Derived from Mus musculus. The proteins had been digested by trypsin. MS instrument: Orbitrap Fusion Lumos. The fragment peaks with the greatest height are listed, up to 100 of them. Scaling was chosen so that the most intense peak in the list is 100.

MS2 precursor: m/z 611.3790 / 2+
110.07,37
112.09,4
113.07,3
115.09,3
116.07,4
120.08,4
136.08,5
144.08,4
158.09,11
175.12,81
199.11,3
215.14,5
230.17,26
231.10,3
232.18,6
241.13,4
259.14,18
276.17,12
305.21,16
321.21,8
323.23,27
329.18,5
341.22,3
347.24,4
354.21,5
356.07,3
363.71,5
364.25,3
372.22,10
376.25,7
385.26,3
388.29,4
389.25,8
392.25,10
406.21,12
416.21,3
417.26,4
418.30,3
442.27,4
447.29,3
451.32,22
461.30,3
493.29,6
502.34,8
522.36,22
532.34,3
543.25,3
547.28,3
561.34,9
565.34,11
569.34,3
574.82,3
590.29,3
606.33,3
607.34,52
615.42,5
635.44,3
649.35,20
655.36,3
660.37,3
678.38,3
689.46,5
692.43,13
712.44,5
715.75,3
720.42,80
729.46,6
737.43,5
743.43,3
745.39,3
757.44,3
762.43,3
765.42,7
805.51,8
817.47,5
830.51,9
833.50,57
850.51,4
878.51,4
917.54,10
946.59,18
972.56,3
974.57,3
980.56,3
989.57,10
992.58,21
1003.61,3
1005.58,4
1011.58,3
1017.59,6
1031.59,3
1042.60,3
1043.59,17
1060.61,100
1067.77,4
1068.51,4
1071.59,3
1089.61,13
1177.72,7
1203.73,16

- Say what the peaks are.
  m/z 175.12: y(1)
m/z 276.17: y(2)
m/z 389.25: y(3)
m/z 502.34: y(4)
m/z 615.42: y(5)
m/z 729.46: y(6)
m/z 830.51: y(7)
m/z 392.25: b(1)
m/z 493.29: b(2)
m/z 607.34: b(3)
m/z 720.42: b(4)
m/z 833.50: b(5)
m/z 946.59: b(6)
m/z 158.09: y(1)-NH3
m/z 259.14: y(2)-NH3
m/z 372.22: y(3)-NH3
m/z 712.44: y(6)-NH3
m/z 364.25: a(1)
m/z 692.43: a(4)
m/z 805.51: a(5)
m/z 329.18: int TNL
m/z 341.22: int NLL
m/z 112.09: imm. R-NH3
m/z 305.21: intact tag

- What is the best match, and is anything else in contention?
  [TMTpro]-STNLLLTR
Certainty: confident

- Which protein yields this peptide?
  Exocyst complex component 6 (Exoc6, Q8R313), residues 518 to 525; the same sequence is also encoded elsewhere (other genes: 1).

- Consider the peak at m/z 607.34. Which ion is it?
  The ion observed at m/z 607.34 is b(3). It represents the first 3 residues (STN), charge 1+.

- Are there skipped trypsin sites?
  None.